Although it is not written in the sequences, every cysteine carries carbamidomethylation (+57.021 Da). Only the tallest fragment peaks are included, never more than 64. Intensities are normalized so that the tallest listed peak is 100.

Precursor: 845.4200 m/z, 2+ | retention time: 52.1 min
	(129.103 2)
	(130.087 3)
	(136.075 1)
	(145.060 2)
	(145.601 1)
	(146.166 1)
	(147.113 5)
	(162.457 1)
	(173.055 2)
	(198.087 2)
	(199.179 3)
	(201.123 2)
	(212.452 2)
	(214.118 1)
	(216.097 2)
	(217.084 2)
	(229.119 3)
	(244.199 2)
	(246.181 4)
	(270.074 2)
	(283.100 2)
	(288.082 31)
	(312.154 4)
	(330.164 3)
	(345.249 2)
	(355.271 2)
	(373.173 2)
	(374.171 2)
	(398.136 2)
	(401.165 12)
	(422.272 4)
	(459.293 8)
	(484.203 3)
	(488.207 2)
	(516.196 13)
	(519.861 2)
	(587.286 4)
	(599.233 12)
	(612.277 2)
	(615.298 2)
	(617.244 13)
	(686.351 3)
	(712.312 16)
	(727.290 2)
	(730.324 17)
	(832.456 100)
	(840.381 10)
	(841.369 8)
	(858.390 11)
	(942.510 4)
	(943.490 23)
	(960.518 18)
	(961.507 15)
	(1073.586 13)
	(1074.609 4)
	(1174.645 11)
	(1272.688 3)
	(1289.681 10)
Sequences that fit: {"DGDLDTLQPFENVVK": "99%"}
Formula: C74H116N18O27
Calculated monoisotopic mass: 1688.8257 Da
Matched intensity: 86%
Source protein: Retroviral-like aspartic protease 1 (ASPRV1, Q53RT3)
Protein's organism: Homo sapiens
Residues the ladder does not order: D1-G2, P9-E11
Labelled peaks:
m/z 129.103: y1-18
m/z 130.087: y1-17
m/z 145.060: a2
m/z 147.113: y1
m/z 173.055: b2
m/z 201.123: int DL-28
m/z 214.118: int NV
m/z 217.084: int DT
m/z 229.119: int DL
m/z 246.181: y2
m/z 270.074: b3-18
m/z 288.082: b3
m/z 312.154: int LDT-18
m/z 330.164: int LDT
m/z 345.249: y3
m/z 373.173: a4
m/z 374.171: int PFE
m/z 401.165: b4
m/z 459.293: y4
m/z 516.196: b5
m/z 587.286: int PFENV
m/z 599.233: b6-18
m/z 617.244: b6
m/z 686.351: int PFENVV
m/z 712.312: b7-18
m/z 730.324: b7
m/z 832.456: y7
m/z 840.381: b8-18
m/z 841.369: b8-17
m/z 858.390: b8
m/z 942.510: y8-18
m/z 943.490: y8-17
m/z 960.518: y8
m/z 1073.586: y9
m/z 1174.645: y10
m/z 1289.681: y11

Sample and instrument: This sample is of Homo sapiens origin. Fragmentation method: HCD.